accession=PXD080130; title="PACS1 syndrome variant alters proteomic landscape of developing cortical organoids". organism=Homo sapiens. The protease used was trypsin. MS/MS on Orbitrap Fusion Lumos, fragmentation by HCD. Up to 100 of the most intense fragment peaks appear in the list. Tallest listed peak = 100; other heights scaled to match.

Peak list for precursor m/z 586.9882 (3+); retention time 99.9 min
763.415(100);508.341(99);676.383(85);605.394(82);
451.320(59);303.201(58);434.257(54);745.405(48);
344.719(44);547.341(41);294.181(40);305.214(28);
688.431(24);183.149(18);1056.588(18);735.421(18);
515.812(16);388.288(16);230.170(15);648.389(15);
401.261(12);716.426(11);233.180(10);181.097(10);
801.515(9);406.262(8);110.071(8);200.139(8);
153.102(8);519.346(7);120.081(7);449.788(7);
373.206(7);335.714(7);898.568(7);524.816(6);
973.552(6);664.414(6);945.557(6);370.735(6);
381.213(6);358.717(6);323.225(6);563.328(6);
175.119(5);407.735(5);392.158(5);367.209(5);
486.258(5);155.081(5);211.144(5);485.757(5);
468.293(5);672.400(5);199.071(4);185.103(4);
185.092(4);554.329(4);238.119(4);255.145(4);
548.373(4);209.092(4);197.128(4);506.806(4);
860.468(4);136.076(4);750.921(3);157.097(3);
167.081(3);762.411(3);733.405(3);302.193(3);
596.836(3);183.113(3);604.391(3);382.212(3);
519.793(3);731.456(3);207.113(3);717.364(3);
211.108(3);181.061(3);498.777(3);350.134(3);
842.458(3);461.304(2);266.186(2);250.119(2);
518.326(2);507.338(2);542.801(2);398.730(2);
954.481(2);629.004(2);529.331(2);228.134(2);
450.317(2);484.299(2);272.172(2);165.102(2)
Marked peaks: 155.081 -> int. PG; 157.097 -> int. SP-28; 167.081 -> int. SP-18; 183.149 -> int. PL-28; 185.092 -> int. SP; 211.144 -> int. PL; 303.201 -> y3^2; 305.214 -> intact tag; 344.719 -> y4-98^2; 392.158 -> int. PLT(ph); 401.261 -> y5-98^2; 406.262 -> a1; 434.257 -> b1; 449.788 -> y6-98^2; 451.320 -> y1; 498.777 -> y6^2; 508.341 -> y2; 519.346 -> a2; 529.331 -> b2-18; 547.341 -> b2; 554.329 -> precursor-98^3; 605.394 -> y3; 648.389 -> a3; 676.383 -> b3; 688.431 -> y4-98; 735.421 -> a4; 745.405 -> b4-18; 763.415 -> b4; 801.515 -> y5-98; 842.458 -> b5-18; 860.468 -> b5; 898.568 -> y6-98; 945.557 -> a6; 973.552 -> b6; 1056.588 -> b7-98
Peptide call: (tmtpro)-ELESPLT(ph)PGK(tmtpro) (99%)
Modifications: a TMTpro tag on the N-terminus, phosphorylation on T7 and a TMTpro tag on K10 | Calculated mass: 1757.9462 Da | Matched intensity: 72% | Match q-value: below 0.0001 | Protein: Zinc finger protein 609 (ZNF609, O15014) | Species: Homo sapiens | Order taken from the database: none